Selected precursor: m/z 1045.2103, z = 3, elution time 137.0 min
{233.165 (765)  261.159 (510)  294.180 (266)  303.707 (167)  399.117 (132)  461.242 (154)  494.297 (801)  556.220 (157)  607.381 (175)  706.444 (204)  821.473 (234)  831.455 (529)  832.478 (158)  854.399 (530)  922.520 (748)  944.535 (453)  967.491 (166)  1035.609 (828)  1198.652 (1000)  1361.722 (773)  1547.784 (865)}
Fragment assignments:
233.165  a2
261.159  b2
294.180  y2
461.242  b4
494.297  y4
607.381  y5
706.444  y6
821.473  y7
831.455  b7
922.520  y8
944.535  b8
1035.609  y9
1198.652  y10
1361.722  y11
1547.784  y13
Likeliest peptide: LFEALKEINTNNAQGEYYLTDVISIFK
Estimated confidence: confident, 99%
Chemical formula: C144H221N33O45 | Calculated monoisotopic mass: 3132.6019 Da | Precursor mass error: +2.3 ppm | Bond coverage: 14 of 26 | Source protein: Bifunctional protein GlmU (glmU, Q8DSX2) | Location: 180-206 | Neutral mass: 3132.609 Da

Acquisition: organism=Streptococcus mutans serotype C. Experimental condition: material: cytoplasmic membrane; medium: Terleckyj defined medium; genotype: srtA deletion. Protease: trypsin. The mass spectrometer used for acquisition was Q Exactive HF.